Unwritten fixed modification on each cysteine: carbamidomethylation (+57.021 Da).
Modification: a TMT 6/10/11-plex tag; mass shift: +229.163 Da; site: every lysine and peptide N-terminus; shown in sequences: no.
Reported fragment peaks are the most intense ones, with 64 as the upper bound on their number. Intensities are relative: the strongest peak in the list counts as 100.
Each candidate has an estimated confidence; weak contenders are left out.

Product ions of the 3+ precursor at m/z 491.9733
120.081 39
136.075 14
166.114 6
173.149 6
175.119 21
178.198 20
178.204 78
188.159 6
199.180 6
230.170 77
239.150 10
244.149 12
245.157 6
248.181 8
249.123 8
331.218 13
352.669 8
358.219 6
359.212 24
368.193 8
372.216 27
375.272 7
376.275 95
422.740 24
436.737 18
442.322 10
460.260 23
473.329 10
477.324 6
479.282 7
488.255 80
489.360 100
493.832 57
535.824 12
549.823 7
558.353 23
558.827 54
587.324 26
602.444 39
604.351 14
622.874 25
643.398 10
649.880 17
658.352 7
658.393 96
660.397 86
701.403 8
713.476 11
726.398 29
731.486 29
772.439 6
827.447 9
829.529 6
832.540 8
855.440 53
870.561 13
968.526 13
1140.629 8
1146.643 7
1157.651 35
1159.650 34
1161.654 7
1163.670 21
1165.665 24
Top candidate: EEVREILK (99%)
PTMs: only the fixed ones
Chemical formula: C60[13C]8H118N14[15N]2O19
Precursor mass error: +0.8 ppm
Protein match: Isopentenyl-diphosphate Delta-isomerase 1 (Idi1, P58044)
Location: 177-184
Organism: Mus musculus
Observed mass: 1472.898 Da
Order taken from the database: none
Marked peaks: 230.170 (cleaved tag) | 331.218 (a(1)+) | 359.212 (b(1)+) | 372.216 (b(4)++) | 376.275 (y(1)+) | 436.737 (b(5)++) | 460.260 (a(2)+) | 488.255 (b(2)+) | 489.360 (y(2)+) | 493.832 (y(6)++) | 549.823 (b(7)++) | 558.353 (y(7)++) | 587.324 (b(3)+) | 602.444 (y(3)+) | 713.476 (y(4)-H2O+) | 726.398 (b(4)-NH3+) | 731.486 (y(4)+) | 855.440 (b(5)-NH3+) | 870.561 (y(5)-NH3+) | 968.526 (b(6)-NH3+)

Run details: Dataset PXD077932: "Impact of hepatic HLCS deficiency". Sample origin: Mus musculus. Conditions of this sample: run type: fraction series; material: liver; genotype: Hlcs floxed; time: 24 h fasted; tmt mix: eGFP-injected control and iCre-injected Hlcs liver knockout; fraction: 14. Proteolysis: trypsin. Tandem mass spectra were obtained on Orbitrap Fusion Lumos by means of HCD fragmentation.